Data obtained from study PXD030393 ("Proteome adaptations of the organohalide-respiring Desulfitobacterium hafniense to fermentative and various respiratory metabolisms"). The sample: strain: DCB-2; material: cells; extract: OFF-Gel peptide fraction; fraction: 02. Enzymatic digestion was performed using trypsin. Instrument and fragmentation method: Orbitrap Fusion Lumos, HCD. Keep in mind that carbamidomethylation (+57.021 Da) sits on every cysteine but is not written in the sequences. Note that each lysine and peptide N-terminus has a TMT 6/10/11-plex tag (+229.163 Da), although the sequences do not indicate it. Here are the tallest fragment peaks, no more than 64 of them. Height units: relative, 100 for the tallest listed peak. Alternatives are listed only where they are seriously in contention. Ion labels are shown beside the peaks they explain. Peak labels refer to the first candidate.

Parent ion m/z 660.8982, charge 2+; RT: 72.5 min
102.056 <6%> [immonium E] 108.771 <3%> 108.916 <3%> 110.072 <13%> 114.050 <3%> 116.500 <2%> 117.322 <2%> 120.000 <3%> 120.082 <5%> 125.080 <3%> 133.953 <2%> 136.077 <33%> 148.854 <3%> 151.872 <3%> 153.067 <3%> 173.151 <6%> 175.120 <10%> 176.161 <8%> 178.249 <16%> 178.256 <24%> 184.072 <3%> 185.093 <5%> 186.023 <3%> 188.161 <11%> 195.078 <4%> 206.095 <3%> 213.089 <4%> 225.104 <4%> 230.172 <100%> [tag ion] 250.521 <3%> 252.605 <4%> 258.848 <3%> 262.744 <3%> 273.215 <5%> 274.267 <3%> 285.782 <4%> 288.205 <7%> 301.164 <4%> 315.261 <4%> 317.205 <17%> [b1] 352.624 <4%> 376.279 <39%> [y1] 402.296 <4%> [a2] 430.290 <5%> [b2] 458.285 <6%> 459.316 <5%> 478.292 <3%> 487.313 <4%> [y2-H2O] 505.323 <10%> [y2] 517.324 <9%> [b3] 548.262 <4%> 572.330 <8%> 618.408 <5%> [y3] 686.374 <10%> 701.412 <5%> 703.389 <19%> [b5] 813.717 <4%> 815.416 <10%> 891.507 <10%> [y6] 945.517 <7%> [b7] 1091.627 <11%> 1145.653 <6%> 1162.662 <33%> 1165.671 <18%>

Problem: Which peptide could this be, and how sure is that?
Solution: SLSGEIEK
Match confidence: 0.99

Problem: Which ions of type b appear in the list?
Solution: b1, b2, b3, b5 and b7.

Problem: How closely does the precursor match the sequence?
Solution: Theory gives m/z 660.8924; the error is then +8.8 ppm.

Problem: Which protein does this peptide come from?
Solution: Cobyrinic acid ac-diamide synthase (Dhaf_2794, B8FX99), residues 197 to 204.